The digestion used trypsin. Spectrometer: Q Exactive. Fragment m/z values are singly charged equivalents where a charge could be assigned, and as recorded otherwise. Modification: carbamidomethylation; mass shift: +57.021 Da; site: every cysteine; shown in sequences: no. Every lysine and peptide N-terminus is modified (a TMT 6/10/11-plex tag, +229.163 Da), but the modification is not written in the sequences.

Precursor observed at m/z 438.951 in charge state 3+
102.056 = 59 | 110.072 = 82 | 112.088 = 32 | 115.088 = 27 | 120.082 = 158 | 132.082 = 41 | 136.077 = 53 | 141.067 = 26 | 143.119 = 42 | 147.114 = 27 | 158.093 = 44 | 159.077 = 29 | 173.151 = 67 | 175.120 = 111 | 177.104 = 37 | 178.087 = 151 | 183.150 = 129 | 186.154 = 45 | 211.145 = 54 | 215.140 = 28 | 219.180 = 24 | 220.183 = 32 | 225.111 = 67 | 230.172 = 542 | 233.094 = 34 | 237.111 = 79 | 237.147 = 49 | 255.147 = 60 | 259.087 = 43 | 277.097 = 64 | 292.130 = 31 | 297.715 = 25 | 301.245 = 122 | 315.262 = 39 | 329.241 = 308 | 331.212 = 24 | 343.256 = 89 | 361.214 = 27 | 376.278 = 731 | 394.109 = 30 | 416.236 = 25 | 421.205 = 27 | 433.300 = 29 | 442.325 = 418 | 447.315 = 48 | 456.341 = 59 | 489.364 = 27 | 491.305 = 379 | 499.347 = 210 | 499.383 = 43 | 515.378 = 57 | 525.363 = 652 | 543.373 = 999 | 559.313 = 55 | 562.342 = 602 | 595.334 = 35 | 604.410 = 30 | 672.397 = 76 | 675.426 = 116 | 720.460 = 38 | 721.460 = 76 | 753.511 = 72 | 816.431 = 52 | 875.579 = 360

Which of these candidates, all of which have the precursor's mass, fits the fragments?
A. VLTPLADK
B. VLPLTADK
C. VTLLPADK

A, peptide VLTPLADK.

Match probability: 99%
Explained peaks: 183.150 int. PL-CO, 211.145 int. PL, 215.140 int. LT, 230.172 whole tag, 301.245 a(1), 329.241 b(1), 376.278 y(1), 442.325 b(2), 491.305 y(2), 515.378 a(3), 525.363 b(3)-H2O, 543.373 b(3), 562.342 y(3), 675.426 y(4), 753.511 b(5)